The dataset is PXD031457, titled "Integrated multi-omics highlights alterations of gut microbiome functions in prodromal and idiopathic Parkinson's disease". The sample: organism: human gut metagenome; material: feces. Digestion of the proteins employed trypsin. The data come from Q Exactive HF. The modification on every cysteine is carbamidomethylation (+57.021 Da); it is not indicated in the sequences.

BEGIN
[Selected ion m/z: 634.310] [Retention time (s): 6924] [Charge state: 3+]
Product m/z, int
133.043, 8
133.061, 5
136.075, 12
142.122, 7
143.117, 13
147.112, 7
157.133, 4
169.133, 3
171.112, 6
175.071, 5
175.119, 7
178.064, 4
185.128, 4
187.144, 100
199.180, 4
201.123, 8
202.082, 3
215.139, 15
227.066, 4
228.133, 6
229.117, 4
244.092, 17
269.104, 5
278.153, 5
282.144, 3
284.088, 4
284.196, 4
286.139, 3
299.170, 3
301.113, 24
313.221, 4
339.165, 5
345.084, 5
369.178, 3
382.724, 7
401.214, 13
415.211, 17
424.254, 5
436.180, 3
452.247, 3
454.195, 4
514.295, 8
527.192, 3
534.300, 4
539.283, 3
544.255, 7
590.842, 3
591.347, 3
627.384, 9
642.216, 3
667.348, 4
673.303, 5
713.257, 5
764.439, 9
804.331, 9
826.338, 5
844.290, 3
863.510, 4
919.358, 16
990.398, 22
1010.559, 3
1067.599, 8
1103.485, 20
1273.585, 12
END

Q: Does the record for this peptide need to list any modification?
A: No modification to report.

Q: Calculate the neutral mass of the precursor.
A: Take the m/z, subtract 1.00728, multiply what remains by 3, and you get 1899.908 Da.

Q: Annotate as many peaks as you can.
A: y1 at 147.112; y2 at 278.153; y3 at 415.211; y4 at 544.255; y5 at 673.303; y6 at 804.331; y7 at 919.358; y8 at 990.398; y9 at 1103.485; y11 at 1273.585; b2 at 215.139; b7-H2O at 667.348; a2 at 187.144; internal-GL-CO at 143.117; internal-LA-CO at 157.133; internal-GL at 171.112; internal-LA at 185.128; internal-ID-CO at 201.123; internal-GLG at 228.133; internal-ID at 229.117; internal-DQ at 244.092; internal-HM at 269.104; internal-LGI at 284.196; internal-QGL at 299.170; internal-DQG at 301.113; internal-MEEH at 527.192

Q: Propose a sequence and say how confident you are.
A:
- TIDQGLGILADMEEHMK - secure, 99%